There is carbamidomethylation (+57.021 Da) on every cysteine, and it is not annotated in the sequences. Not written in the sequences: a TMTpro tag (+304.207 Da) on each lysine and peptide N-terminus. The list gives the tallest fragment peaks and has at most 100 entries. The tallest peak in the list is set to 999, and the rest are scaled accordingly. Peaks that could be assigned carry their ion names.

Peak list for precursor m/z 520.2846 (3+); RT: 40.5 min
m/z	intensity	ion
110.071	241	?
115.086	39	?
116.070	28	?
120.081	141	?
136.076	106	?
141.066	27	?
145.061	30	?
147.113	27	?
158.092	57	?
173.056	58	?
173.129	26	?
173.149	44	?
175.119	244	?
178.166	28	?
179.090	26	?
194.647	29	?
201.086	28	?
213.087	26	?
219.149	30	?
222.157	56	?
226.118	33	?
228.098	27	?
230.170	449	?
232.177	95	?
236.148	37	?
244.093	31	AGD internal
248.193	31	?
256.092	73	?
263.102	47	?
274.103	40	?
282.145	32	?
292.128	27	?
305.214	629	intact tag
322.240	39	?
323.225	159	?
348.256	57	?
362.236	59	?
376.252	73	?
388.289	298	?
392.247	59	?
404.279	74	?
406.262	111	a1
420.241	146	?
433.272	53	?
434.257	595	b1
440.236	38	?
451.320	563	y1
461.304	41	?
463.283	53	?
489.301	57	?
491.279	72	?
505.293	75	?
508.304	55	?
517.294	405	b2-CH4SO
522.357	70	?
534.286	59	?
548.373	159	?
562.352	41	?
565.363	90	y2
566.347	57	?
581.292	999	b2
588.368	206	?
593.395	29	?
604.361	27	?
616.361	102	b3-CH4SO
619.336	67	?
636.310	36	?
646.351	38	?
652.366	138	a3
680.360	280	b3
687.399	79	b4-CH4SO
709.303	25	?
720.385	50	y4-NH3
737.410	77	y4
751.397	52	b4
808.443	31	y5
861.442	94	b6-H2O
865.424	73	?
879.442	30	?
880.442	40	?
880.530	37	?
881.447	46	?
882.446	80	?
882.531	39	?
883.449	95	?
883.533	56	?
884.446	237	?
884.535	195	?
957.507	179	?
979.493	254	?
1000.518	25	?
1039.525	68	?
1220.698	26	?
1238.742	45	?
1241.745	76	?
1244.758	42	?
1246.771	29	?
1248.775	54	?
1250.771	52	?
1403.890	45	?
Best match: EM[+15.9949]VAAGDNK
Probability: 99%
Mods: oxidation on M2; Monoisotopic mass: 1557.8318 Da; Precursor error: +0.1 ppm; Intensity explained: 41%; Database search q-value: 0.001; Residues whose order the peaks leave open: G6-D7

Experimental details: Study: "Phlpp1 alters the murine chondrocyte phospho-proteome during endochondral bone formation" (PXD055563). The analysed material came from Mus musculus. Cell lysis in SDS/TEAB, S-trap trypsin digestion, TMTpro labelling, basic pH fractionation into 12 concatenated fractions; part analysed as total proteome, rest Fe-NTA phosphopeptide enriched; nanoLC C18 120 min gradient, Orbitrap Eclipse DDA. Conditions of this sample: material: chondrocytes; extract: total protein (unenriched); fraction: 07. Peptides were generated by digestion with trypsin.